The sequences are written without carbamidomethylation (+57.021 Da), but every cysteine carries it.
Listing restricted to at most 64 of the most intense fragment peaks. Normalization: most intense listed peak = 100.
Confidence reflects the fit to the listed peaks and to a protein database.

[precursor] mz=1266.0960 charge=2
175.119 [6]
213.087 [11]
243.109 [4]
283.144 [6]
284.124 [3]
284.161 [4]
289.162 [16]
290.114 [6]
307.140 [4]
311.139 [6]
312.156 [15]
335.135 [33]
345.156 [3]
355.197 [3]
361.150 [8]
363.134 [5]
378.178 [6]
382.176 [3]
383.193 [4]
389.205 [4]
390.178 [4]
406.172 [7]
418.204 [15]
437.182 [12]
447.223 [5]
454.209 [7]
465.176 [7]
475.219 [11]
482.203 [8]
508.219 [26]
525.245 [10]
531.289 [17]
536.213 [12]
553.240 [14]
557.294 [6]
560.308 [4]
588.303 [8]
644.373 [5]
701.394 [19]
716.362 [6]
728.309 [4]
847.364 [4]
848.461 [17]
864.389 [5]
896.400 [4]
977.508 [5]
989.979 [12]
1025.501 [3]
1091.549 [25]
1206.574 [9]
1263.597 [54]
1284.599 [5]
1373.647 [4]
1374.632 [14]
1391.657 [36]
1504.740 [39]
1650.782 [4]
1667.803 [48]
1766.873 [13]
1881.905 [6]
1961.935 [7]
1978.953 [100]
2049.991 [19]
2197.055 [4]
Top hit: GNYFAPDVYLQGDNEFGLLENR
How sure: 0.98
Modified residues: none | Elemental formula: C114H163N29O37 | Explained intensity: 86% | Organism: Synechocystis sp.
Peak annotations: y1 (175.119); y2 (289.162); y3 (418.204); y4 (531.289); y5 (644.373); y6 (701.394); y7 (848.461); y8 (977.508); y9 (1091.549); y10 (1206.574); y11 (1263.597); y12 (1391.657); y13 (1504.740); y14 (1667.803); y15 (1766.873); y16 (1881.905); y17 (1978.953); y17++ (989.979); y18 (2049.991); y18++ (1025.501); y19 (2197.055); b3 (335.135); b4 (482.203); b5 (553.240); b8 (864.389); y12-H2O (1373.647); y12-NH3 (1374.632); y14-NH3 (1650.782); y17-NH3 (1961.935); b4-NH3 (465.176); b5-NH3 (536.213); b8-NH3 (847.364); a3 (307.140); a4 (454.209); a5 (525.245); int. PD (213.087); int. YF-CO (283.144); int. APD (284.124); int. YF (311.139); int. PDV (312.156); int. YFA (382.176); int. APDV (383.193); int. EFGL (447.223); int. PDVY (475.219); int. PDVYL (588.303); int. PDVYLQ (716.362)

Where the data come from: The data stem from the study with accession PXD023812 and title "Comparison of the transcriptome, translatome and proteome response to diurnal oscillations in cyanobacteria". The sample material stems from Synechocystis sp. PCC 6803 substr. GT-I. Sample conditions: strain: PCC 6803 substrain GT-I; material: cells; medium: BG-11; setting: turbidostat photobioreactor, artificial day-night light regime, 7% CO2. Enzymatic digestion was performed using trypsin. Run on Q Exactive HF, fragmented with HCD.